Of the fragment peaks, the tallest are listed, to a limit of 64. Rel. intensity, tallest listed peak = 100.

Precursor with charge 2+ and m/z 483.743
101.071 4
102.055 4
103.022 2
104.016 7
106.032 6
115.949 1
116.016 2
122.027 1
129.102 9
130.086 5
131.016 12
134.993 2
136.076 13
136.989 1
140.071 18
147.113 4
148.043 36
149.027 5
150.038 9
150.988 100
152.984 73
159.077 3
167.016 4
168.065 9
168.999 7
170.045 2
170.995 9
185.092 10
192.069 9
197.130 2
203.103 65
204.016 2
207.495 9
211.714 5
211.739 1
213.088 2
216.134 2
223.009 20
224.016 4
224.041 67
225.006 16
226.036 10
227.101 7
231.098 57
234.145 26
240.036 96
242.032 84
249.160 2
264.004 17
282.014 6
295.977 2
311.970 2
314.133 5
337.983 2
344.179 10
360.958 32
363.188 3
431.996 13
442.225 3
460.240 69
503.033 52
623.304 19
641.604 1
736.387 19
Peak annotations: 147.11 y(1) +K | 234.15 y(2) +S | 363.19 y(3) +E | 460.24 y(4) +P | 623.30 y(5) +Y | 736.39 y(6) +L | 231.10 b(2) +TE | 344.18 b(3) +L | 129.10 y(1)-18 | 130.09 y(1)-17 | 216.13 y(2)-18 | 442.23 y(4)-18 | 213.09 b(2)-18 | 203.10 a(2) | 314.13 int. PES | 102.06 immonium E | 136.08 immonium Y
Matches: {"TELYPESK": "99%"}
PTMs: none
Chemical formula: C43H67N9O16
Monoisotopic mass: 965.4706 Da
Backbone bonds with an ion: 6 of 7
Source protein: Quinol oxidase subunit 1 (qoxB, P34956)
Residues: 569-576
Taxon: Bacillus subtilis
Neutral mass: 965.471 Da
Residues the ladder does not order: T1-E2

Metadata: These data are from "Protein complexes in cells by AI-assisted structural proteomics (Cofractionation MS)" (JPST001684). In terms of species, the sample is from Bacillus subtilis subsp. subtilis str. 168. Proteolysis was carried out with trypsin. Instrument used: Q Exactive.